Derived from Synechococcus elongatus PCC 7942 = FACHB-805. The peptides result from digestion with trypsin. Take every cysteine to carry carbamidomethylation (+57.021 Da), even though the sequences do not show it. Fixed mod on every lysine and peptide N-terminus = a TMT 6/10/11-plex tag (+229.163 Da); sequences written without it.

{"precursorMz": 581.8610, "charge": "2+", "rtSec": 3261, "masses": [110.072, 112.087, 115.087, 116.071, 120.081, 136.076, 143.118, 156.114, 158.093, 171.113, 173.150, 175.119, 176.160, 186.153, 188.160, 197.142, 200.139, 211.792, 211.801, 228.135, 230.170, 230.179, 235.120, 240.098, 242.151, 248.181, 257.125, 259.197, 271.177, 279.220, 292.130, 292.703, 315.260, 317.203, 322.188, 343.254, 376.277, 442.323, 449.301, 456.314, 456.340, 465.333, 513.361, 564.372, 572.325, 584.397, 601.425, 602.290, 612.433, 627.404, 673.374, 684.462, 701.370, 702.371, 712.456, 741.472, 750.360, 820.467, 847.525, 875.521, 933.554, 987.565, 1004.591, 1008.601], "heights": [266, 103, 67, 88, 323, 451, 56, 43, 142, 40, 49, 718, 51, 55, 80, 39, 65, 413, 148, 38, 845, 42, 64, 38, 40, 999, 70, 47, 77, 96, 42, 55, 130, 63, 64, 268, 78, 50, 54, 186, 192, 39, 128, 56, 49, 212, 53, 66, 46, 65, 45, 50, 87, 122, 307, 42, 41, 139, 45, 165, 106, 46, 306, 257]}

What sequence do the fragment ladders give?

Precursor neutral mass is 1161.707 Da (m/z 581.8610, charge state 2+).

With a proton (1.007) as the starting point, the b ladder from the N-terminus reads:
b1 343.254: +342.247 = L/I with the terminal +229.16
b2 456.340: +113.086 = L/I
b3 584.397: +128.057 = Q
b4 712.456: +128.059 = Q
b5 875.521: +163.065 = Y
Taking water and the last b ion from MH+ leaves 269.18 = a gap consistent with L/I + R

Putting the steps together: LLQQY<269.18>. This is not a full sequence. Leu and Ile weigh the same, so both are written L.

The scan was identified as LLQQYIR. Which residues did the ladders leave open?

269.18 Da is IR, whose residues add up to 269.185.
Its calculated mass is 1161.707 Da, and the precursor gives 1161.707.

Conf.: near certain
Interpreted peaks: {"tag ion": 230.170, "y1": 175.119, "imm(Y)": 136.076, "b4": 712.456, "b1": 343.254, "b3": 584.397, "b2": 456.340, "b5": 875.521, "y1-NH3": 158.093, "y6": 820.467, "a1": 315.260, "imm(R-NH3)": 112.087, "y2-NH3": 271.177, "a4": 684.462, "a5": 847.525}